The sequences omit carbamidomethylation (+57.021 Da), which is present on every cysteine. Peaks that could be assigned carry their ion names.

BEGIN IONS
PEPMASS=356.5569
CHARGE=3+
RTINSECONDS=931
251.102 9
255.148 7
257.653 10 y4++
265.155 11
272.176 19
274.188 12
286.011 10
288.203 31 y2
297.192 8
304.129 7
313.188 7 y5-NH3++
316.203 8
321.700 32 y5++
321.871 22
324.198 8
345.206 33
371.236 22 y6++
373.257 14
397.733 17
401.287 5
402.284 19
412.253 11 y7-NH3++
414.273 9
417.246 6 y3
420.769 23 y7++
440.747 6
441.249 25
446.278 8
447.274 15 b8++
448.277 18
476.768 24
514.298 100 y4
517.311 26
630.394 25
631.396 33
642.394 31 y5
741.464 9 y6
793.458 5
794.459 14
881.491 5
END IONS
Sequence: NIVVKPELR, confident
PTMs: none; Formula: C48H86N14O13; Explained intensity: 42%; Cleavages seen: 7 of 8; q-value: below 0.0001; Measured neutral mass: 1066.649 Da; Order taken from the database: N1-I2
Further peaks fit a co-eluting peptide: LASYLDKVR (3+, m/z 355.54): y2 274.188, y3 402.284, y4 517.311, y5 630.394, y6 793.458

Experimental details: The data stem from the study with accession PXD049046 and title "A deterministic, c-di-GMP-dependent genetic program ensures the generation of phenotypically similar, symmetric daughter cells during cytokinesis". Sampled organism(s): Myxococcus xanthus. The sample: material: cells; treatment: biotin 100 µM and cephalexin 35 µg/ml; time: 4 h; medium: 1% CTT liquid medium; extract: streptavidin enrichment of biotinylated proteins, on-bead tryptic digest. The sample was digested using trypsin. Measured on Orbitrap Exploris 480 (HCD).